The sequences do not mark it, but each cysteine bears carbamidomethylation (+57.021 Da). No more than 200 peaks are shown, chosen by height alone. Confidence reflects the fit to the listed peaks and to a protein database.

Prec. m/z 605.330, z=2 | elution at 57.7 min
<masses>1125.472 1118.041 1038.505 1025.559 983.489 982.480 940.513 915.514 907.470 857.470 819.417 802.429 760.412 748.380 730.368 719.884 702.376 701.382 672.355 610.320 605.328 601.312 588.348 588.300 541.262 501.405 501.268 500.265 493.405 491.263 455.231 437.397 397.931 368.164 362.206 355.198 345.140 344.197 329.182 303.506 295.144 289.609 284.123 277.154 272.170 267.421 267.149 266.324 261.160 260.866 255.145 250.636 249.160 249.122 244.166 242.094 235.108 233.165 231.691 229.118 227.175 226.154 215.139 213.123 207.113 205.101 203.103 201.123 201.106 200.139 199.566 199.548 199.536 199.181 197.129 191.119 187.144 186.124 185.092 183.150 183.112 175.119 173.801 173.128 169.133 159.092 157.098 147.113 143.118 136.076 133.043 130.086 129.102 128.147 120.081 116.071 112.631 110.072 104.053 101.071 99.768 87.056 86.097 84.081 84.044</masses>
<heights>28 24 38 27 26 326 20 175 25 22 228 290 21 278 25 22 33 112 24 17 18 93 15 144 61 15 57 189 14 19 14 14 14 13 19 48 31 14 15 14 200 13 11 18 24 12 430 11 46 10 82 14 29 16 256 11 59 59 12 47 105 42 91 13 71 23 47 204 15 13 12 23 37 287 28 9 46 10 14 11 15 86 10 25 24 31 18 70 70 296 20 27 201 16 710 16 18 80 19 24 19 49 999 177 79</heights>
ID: FFITLSGAEPK, probability 95%
Modified residues: none
Molecular formula: C58H88N12O16
Theoretical neutral mass: 1208.6441 Da
Bonds covered: 6 of 10
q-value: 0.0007
From protein: Zinc finger CCCH domain-containing protein 14 (A0A3Q0KF86)
Position in protein: 277-287
Organism: Schistosoma mansoni
Order not fixed by the main ion series: S6-E9
Peak labels: 84.044 -> immonium E-H2O, 84.081 -> immonium K-NH3, 86.097 -> immonium L/I, 120.081 -> immonium F, 129.102 -> y1-H2O, 130.086 -> y1-NH3, 147.113 -> y1, 173.128 -> internal LS-CO, 183.112 -> internal LS-H2O, 187.144 -> internal IT-CO, 197.129 -> internal IT-H2O, 201.123 -> internal LS, 215.139 -> internal IT, 226.154 -> y2-H2O, 233.165 -> internal FI-CO, 244.166 -> y2, 261.160 -> internal FI, 267.149 -> a2, 295.144 -> b2, 329.182 -> internal LSGA, 344.197 -> internal FIT-H2O, 345.140 -> internal SGAE, 355.198 -> y3-H2O, 362.206 -> internal FIT, 491.263 -> b4-H2O, 588.300 -> y6, 605.328 -> parent(2+), 701.382 -> y7, 802.429 -> y8, 915.514 -> y9

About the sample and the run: The sample was prepared from Schistosoma mansoni. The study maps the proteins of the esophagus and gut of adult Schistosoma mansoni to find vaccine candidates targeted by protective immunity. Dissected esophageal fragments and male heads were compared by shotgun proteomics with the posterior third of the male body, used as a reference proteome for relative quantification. The sample: material: esophageal fragment; time: adult, 45 days after mouse infection. Protease: trypsin.